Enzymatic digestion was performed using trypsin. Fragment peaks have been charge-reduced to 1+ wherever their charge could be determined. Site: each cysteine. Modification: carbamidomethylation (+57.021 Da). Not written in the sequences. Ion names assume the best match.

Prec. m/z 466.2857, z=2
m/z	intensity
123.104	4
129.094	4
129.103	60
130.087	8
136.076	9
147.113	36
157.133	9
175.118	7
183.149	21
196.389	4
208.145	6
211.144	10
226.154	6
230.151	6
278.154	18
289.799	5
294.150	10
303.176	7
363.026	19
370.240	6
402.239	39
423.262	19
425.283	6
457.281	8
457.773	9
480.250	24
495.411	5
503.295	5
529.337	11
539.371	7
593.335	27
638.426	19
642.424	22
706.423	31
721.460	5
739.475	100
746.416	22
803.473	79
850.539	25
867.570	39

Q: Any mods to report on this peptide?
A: Yes; oxidation on M7.

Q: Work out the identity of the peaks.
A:
147.11,y(1)
294.15,y(2)
480.25,y(4)
593.34,y(5)
706.42,y(6)
803.47,y(7)
402.24,y(7)^2
226.15,b(2)
638.43,b(6)
129.10,y(1)-H2O
130.09,y(1)-NH3
230.15,y(2)-CH4SO
529.34,y(5)-CH4SO
642.42,y(6)-CH4SO
739.48,y(7)-CH4SO
370.24,y(7)-CH4SO^2
208.15,b(2)-H2O
721.46,b(7)-CH4SO
457.28,parent-H2O^2
457.77,parent-NH3^2

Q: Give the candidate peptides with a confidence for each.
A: KPILSVM[Oxidation]K [0.99]

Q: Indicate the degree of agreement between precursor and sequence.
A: Against the calculated m/z of 466.2859, the error is -0.4 ppm.

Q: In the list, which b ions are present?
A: b2 and b6.

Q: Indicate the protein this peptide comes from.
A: Ribosome biogenesis protein BRX1 homolog (LOC113495473, A0A7E5VP27, Trichoplusia ni), residues 328 to 335.

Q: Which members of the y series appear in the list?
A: y1, y2, y4, y5, y6 and y7.